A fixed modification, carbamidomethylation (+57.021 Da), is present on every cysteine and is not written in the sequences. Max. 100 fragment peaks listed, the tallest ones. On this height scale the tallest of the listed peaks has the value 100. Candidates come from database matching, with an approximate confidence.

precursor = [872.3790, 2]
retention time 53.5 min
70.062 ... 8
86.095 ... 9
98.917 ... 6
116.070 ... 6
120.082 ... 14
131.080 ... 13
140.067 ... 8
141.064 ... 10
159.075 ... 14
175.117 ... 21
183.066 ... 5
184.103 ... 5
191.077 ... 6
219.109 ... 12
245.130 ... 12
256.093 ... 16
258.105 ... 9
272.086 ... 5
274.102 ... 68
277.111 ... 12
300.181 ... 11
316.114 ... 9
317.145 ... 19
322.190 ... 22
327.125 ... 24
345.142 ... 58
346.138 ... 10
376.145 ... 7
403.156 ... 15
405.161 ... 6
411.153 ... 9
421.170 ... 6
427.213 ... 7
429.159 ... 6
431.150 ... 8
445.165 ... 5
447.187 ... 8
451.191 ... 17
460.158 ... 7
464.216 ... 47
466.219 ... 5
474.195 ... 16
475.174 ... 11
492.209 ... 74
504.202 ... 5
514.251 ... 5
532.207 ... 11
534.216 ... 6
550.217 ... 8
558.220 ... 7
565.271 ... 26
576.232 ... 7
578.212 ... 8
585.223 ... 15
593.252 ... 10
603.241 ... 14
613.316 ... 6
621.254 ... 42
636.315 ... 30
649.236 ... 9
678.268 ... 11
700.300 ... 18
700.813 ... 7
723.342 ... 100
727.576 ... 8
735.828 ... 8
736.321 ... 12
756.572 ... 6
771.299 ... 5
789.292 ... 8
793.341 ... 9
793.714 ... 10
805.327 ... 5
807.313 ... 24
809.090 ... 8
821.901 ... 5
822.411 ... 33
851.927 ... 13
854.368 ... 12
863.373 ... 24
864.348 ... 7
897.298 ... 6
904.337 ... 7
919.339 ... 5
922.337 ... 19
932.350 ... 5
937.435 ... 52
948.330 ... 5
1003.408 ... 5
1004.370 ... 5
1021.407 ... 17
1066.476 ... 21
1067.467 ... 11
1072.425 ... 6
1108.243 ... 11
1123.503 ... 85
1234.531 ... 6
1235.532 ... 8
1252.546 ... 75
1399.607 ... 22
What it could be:
1) ASDAFEGEDVSANEFR	99%
PTMs: none; Theoretical neutral mass: 1742.7384 Da; Intensity explained: 70%; Bonds covered: 13 of 15; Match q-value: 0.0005; Organism: Haloferax mediterranei; Measured neutral mass: 1742.743 Da
Annotation:
| m/z | ion |
|---|---|
| 723.342 | y6 |
| 1123.503 | y10 |
| 1252.546 | y11 |
| 492.209 | b5 |
| 274.102 | b3 |
| 345.142 | b4 |
| 937.435 | y8 |
| 464.216 | a5 |
| 621.254 | b6 |
| 822.411 | y7 |
| 636.315 | y5 |
| 565.271 | y4 |
| 863.373 | precursor-H2O^2 |
| 327.125 | b4-H2O |
| 807.313 | b8 |
| 322.190 | y2 |
| 1399.607 | y12 |
| 1066.476 | y9 |
| 175.117 | y1 |
| 922.337 | b9 |
| 317.145 | a4 |
| 700.300 | y12^2 |
| 1021.407 | b10 |
| 256.093 | b3-H2O |
| 474.195 | b5-H2O |
| 159.075 | b2 |
| 603.241 | b6-H2O |
| 120.082 | Imm-F |
| 131.080 | a2 |
| 678.268 | b7 |
| 141.064 | b2-H2O |
| 593.252 | a6 |
| 316.114 | internal EGE |
| 793.341 | y14^2 |
| 789.292 | b8-H2O |
| 735.828 | y13^2 |
| 1235.532 | y11-NH3 |
| 904.337 | b9-H2O |
| 1234.531 | y11-H2O |
| 421.170 | internal SDAF |
| 1003.408 | b10-H2O |

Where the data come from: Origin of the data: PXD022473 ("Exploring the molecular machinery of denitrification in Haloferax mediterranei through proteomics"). Source organism: Haloferax mediterranei ATCC 33500. Recorded for this sample: strain: R-4 (ATCC 33500); material: membrane fraction (detergent micelles); genotype: wild type; treatment: anaerobic with 50 mM nitrate (denitrifying); time: 6 days anaerobic incubation; medium: 20% salt water with 0.5% yeast extract; extract: Triton X-100 solubilised membrane proteins; method: reversed-phase peptide LC, positive ESI QTOF, Auto MS/MS. The peptides result from digestion with trypsin. Acquired with CID fragmentation.